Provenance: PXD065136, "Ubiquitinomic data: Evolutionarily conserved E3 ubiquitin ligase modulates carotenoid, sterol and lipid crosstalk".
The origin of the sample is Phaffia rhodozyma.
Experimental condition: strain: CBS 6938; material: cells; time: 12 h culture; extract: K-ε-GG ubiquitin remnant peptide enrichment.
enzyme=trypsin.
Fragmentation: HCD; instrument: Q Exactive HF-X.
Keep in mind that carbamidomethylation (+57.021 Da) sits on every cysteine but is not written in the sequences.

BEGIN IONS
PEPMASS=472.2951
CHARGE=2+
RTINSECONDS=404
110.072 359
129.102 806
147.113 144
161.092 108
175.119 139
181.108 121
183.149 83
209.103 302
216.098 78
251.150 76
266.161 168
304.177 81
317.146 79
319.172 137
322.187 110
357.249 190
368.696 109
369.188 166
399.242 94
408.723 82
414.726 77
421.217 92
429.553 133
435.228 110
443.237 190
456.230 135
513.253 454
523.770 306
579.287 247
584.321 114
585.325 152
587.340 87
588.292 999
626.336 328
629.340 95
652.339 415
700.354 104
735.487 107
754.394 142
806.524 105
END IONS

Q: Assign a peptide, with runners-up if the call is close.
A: HAIHKPIK (confidence 99%)

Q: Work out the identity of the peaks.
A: 147.113 (y1); 357.249 (y3); 735.487 (y6); 806.524 (y7); 209.103 (b2); 322.187 (b3); 587.340 (b5); 399.242 (b7^2+); 129.102 (y1-H2O); 304.177 (b3-H2O); 181.108 (a2); 110.072 (imm H)

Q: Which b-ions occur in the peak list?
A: b2, b3, b5 and b7.

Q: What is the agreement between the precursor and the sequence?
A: Calc. m/z 472.2954, error -0.7 ppm.